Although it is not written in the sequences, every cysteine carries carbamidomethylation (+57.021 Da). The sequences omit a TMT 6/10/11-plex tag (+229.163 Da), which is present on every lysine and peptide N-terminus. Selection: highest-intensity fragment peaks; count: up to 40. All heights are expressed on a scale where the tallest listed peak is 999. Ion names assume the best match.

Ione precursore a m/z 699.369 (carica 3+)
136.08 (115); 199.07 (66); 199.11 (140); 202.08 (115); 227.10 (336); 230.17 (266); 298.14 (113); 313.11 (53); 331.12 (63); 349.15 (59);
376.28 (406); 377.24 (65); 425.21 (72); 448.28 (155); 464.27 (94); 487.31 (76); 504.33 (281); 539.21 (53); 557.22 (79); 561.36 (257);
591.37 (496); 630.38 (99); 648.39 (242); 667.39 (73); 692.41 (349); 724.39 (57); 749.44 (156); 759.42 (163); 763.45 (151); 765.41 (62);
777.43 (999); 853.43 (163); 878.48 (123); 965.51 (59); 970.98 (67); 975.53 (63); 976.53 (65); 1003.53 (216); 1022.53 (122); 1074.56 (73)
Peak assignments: 376.28 y(1) +K; 504.33 y(2) +Q; 591.37 y(3) +S; 692.41 y(4) +T; 763.45 y(5) +A; 878.48 y(6) +D; 965.51 y(7) +S; 1022.53 y(8) +G; 377.24 b(1) +F; 448.28 b(2) +A; 561.36 b(3) +L; 648.39 b(4) +S; 777.43 b(5) +E; 1003.53 b(7) +PE; 1074.56 b(8) +A; 487.31 y(2)-NH3; 630.38 b(4)-H2O; 759.42 b(5)-H2O; 749.44 a(5); 975.53 a(7); 199.11 internal EP-CO; 227.10 internal EP; 298.14 internal PEA; 331.12 internal AGSD; 557.22 internal PEAGSD; 230.17 whole tag; 976.53 a(7) M+1
Candidate: FALSEPEAGSDATSQK (prob. 0.99)
Share of listed intensity explained: 84%
Bonds covered: 14 of 15
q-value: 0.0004
Observed mass: 2095.085 Da
Cleavage: one end was not made by the enzyme
Order taken from the database: P6-E7

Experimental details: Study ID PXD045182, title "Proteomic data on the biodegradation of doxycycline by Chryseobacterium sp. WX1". The sample is from Chryseobacterium sp. P567. Sample conditions: strain: WX1; material: cells; time: 24 h; medium: doxycycline degradation medium. Digested with trypsin. How were the spectra acquired? On Orbitrap Exploris 480, using HCD.